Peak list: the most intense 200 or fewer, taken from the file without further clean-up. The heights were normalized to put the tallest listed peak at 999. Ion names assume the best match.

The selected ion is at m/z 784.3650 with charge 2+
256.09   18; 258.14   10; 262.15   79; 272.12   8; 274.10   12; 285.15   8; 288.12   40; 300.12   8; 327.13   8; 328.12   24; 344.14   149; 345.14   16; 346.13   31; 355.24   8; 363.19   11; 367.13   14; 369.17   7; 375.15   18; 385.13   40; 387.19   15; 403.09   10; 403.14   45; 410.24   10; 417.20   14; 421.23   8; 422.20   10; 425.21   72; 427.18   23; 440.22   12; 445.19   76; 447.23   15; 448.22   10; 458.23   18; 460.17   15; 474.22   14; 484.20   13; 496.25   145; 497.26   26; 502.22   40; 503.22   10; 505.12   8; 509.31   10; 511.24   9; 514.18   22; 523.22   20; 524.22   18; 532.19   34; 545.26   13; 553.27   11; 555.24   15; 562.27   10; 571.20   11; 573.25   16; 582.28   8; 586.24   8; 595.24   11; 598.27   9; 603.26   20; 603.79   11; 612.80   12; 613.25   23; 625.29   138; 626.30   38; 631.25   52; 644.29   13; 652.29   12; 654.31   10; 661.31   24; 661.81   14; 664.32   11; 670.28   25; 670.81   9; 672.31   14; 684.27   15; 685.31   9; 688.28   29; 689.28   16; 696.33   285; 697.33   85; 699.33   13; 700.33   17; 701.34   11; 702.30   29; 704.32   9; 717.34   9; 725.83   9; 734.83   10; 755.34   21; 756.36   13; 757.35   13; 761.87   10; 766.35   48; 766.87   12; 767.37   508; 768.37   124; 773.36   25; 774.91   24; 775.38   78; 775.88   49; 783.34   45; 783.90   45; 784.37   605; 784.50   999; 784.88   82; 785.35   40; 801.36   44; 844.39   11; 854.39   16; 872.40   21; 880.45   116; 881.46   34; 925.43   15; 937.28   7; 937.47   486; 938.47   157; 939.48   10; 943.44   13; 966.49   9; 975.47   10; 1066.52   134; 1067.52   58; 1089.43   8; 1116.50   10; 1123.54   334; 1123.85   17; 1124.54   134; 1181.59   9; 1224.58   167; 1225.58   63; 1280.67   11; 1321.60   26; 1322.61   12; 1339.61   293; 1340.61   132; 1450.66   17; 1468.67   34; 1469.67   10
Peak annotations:
internal DTG-H2O 256.09
y2 262.15
internal AAE 272.12
internal DTG 274.10
internal TGE 288.12
internal EDT-H2O 328.12
b3 344.14
internal TGEG 345.14
internal EDT 346.13
internal EDTG 403.14
a4 417.20
y3 425.21
b4-H2O 427.18
b4 445.19
a5 474.22
b5-H2O 484.20
y4 496.25
y4 13C 497.26
b5 502.22
b5 13C 503.22
y11-H2O 2+ 553.27
a6 603.26
y12-H2O 2+ 603.79
y12 2+ 612.80
b6-H2O 613.25
y5 625.29
y5 13C 626.30
b6 631.25
y13-H2O 2+ 661.31
y13-H2O 2+ 13C 661.81
b7 688.28
y6 696.33
y6 13C 697.33
y14-H2O 2+ 725.83
y14 2+ 734.83
y7 767.37
y7 13C 768.37
a8 773.36
precursor 2+ 784.37
b8 801.36
b9-H2O 854.39
b9 872.40
y8 880.45
y8 13C 881.46
b10-H2O 925.43
y9 937.47
y9 13C 938.47
y9 13C2 939.48
b10 943.44
y10 1066.52
y10 13C 1067.52
y11 1123.54
y11 13C 1124.54
y12 1224.58
y12 13C 1225.58
y13-H2O 1321.60
y13-H2O 13C 1322.61
y13 1339.61
y13 13C 1340.61
Ranking:
* VEDTGEGLAAEAYSR (confident)
Mods: none; Error: -0.5 ppm; Explained intensity: 69%; Backbone bonds with an ion: 13 of 14; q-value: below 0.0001; Protein: histidine kinase (MXAN_0461, Q1DF42); Position in protein: 163-177; Organism: Myxococcus xanthus; Observed mass: 1566.715 Da; Stretches of unproven order: S14-R15

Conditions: The sample material stems from Myxococcus xanthus DK 1622. Sample conditions: strain: DK1622 background; material: cells. Protease: trypsin. The peptide ions were fragmented by HCD; the mass spectrometer was Orbitrap Exploris 480.